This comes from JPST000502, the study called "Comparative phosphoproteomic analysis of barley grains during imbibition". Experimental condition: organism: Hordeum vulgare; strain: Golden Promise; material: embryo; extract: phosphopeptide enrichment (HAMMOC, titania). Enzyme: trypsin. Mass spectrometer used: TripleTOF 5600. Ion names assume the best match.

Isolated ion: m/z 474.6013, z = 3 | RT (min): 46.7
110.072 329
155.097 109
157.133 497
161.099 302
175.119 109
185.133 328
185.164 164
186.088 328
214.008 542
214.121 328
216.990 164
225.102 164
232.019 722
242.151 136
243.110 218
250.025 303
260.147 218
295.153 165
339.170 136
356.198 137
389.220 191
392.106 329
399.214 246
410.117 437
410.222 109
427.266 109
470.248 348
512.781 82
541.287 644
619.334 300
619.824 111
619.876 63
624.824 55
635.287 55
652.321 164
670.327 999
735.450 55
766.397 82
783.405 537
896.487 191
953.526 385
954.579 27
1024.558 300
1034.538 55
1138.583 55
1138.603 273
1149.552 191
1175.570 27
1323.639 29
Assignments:
175.119 y1+
399.214 y3+
470.248 y4+
541.287 y5+
670.327 y6+
783.405 y7+
896.487 y8+
953.526 y9+
1024.558 y10+
512.781 y10++
1138.603 y11+
619.334 y12++
295.153 y2-NH3+
652.321 y6-H2O+
766.397 y7-NH3+
735.450 b8-NH3+
157.133 a2+
186.088 internal NA
214.121 internal VN
242.151 internal AGL
243.110 internal NAG
110.072 imm. H
Interpretation: ALVNAGLIEAASHR - near certain
Formula: C61H104N20O19
Bond coverage: 11 of 13
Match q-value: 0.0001
Neutral mass: 1420.782 Da